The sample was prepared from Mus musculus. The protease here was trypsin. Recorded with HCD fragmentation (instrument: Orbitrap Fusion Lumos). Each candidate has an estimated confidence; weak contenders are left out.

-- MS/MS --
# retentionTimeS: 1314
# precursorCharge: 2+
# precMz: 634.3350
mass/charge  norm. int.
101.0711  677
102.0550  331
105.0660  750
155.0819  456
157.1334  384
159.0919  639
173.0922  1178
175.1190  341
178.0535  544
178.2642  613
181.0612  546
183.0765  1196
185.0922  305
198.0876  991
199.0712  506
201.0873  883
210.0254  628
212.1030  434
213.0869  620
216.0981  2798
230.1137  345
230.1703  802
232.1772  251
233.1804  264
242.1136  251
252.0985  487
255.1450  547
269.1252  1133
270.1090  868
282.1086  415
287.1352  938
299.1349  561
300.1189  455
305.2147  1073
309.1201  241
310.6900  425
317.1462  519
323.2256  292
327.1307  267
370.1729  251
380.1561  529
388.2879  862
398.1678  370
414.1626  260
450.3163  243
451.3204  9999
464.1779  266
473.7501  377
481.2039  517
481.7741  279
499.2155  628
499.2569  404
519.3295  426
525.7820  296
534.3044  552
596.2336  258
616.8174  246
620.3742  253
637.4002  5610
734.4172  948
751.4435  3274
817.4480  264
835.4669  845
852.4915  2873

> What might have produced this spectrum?
1. EASQTNWK[TMTpro] | 0.99

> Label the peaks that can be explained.
451.3204 y1; 637.4002 y2; 751.4435 y3; 852.4915 y4; 201.0873 b2; 620.3742 y2-NH3; 734.4172 y3-NH3; 835.4669 y4-NH3; 481.7741 y5-H2O^2; 525.7820 y6-NH3^2; 183.0765 b2-H2O; 270.1090 b3-H2O; 398.1678 b4-H2O; 499.2155 b5-H2O; 102.0550 a1; 173.0922 a2; 198.0876 int(SQ-H2O); 212.1030 int(QT-H2O); 216.0981 int(SQ); 230.1137 int(QT); 269.1252 int(ASQ-H2O); 287.1352 int(ASQ); 299.1349 int(SQT-H2O); 317.1462 int(SQT); 101.0711 Q immonium; 159.0919 W immonium; 305.2147 intact tag

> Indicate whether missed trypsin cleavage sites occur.
Zero.